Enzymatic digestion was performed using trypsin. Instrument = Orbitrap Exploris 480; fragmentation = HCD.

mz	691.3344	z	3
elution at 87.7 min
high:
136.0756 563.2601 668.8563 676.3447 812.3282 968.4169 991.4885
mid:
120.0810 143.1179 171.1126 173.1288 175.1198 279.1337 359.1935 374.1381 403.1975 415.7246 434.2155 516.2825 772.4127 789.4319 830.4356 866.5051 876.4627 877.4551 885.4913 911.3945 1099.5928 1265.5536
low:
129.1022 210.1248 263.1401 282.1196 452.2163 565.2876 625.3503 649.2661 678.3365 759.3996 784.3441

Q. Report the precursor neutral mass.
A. 2070.981 Da, from (m/z − 1.00728) × 3.

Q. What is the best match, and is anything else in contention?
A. APM[+15.9949]EFGYVGIDSILEQMR
Confidence: confident

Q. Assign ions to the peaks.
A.
120.0810,immonium F
136.0756,immonium Y
143.1179,internal GI-CO
171.1126,internal GI
175.1198,y1
263.1401,internal YV
374.1381,internal PM[+15.9949]E
434.2155,y3
563.2601,y4
649.2661,b6
676.3447,y5
789.4319,y6
812.3282,b7
876.4627,y7
911.3945,b8
968.4169,b9
991.4885,y8
1265.5536,b12-H2O

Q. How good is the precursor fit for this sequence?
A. Theoretical m/z 691.3324; mass error +2.9 ppm.

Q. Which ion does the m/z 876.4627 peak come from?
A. Assignment for m/z 876.4627: y7, i.e. the last 7 residues (SILEQMR), charge 1+.